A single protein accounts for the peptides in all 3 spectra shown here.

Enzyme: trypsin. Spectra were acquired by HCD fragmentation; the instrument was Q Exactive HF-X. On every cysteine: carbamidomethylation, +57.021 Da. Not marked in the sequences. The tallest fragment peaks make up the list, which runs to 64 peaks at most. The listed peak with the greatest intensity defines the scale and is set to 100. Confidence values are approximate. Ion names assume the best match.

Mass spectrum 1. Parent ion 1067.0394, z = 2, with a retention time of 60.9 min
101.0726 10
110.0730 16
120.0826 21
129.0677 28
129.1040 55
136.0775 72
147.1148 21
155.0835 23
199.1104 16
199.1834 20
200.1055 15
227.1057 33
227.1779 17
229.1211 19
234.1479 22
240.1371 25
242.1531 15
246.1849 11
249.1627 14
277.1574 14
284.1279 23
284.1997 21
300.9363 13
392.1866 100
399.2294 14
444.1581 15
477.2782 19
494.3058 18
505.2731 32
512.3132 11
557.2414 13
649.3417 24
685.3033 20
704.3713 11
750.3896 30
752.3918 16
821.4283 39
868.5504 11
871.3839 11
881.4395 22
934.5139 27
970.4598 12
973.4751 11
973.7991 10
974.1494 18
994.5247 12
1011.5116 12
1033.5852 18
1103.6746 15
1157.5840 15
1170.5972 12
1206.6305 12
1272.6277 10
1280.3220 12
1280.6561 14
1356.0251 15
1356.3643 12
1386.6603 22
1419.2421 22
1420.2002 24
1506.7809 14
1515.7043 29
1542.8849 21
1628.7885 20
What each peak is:
147.1148 y1+
234.1479 y2+
494.3058 y4+
752.3918 y6+
881.4395 y7+
994.5247 y8+
1157.5840 y9+
1386.6603 y11+
1515.7043 y12+
1628.7885 y13+
229.1211 b2+
392.1866 b3+
505.2731 b4+
129.1040 y1-H2O+
477.2782 y4-NH3+
120.0826 Imm-F
136.0775 Imm-Y
Sequence: LDYLLENDYIEEEFISK, probable, 90%

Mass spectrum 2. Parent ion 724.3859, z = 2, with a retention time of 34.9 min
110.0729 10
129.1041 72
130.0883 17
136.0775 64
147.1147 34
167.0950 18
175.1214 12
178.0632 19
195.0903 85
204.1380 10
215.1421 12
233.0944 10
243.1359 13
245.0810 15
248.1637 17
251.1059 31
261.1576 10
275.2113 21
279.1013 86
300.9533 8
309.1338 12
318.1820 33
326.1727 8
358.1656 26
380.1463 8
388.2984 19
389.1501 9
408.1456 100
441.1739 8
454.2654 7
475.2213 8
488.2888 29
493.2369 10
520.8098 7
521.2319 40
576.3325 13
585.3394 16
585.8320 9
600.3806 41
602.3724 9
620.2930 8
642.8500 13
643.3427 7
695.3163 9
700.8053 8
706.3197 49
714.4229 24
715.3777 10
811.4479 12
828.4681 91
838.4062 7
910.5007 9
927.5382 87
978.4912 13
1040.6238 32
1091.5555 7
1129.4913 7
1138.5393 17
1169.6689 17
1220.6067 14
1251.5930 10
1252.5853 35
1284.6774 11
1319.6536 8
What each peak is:
147.1147 y1+
275.2113 y2+
388.2984 y3+
600.3806 y5+
714.4229 y6+
828.4681 y7+
927.5382 y8+
1040.6238 y9+
520.8098 y9++
1169.6689 y10+
585.3394 y10++
642.8500 y11++
279.1013 b2+
408.1456 b3+
521.2319 b4+
129.1041 y1-H2O+
130.0883 y1-NH3+
811.4479 y7-NH3+
576.3325 y10-H2O++
251.1059 a2+
380.1463 a3+
493.2369 a4+
715.3777 precursor-H2O++
215.1421 EL-CO internal
243.1359 EL internal
245.0810 DE internal
326.1727 PDI internal
358.1656 DEL internal
136.0775 Imm-Y
Sequence: YDELVNNPDIKK, secure, 99%

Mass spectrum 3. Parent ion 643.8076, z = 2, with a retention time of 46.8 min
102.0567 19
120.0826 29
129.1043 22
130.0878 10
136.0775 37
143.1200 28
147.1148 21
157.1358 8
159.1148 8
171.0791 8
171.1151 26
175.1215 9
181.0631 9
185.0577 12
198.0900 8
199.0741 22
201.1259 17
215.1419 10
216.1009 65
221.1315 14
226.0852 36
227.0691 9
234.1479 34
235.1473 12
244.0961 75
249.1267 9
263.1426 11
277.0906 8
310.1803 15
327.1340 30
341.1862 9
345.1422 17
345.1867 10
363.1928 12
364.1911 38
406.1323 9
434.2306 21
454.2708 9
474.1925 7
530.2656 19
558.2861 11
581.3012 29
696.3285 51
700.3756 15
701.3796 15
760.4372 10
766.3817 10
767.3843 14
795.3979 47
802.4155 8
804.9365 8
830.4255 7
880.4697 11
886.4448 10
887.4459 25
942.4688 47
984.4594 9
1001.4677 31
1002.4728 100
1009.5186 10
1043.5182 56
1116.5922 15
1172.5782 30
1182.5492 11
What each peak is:
147.1148 y1+
234.1479 y2+
363.1928 y3+
434.2306 y4+
581.3012 y5+
696.3285 y6+
795.3979 y7+
942.4688 y8+
1043.5182 y9+
244.0961 b2+
345.1422 b3+
129.1043 y1-H2O+
130.0878 y1-NH3+
226.0852 b2-H2O+
227.0691 b2-NH3+
327.1340 b3-H2O+
216.1009 a2+
221.1315 TF-CO internal
249.1267 TF internal
102.0567 Imm-E
120.0826 Imm-F
Sequence: NETFVDFAESK, secure, 99%

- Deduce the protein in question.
  Ribonucleoside-diphosphate reductase (nrdE, A0AAW9JVT6, Carnobacterium maltaromaticum).

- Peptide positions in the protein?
  LDYLLENDYIEEEFISK (61-77), YDELVNNPDIKK (329-340), NETFVDFAESK (515-525).

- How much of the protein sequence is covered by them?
  Covered: 40 of 724 residues = 6%.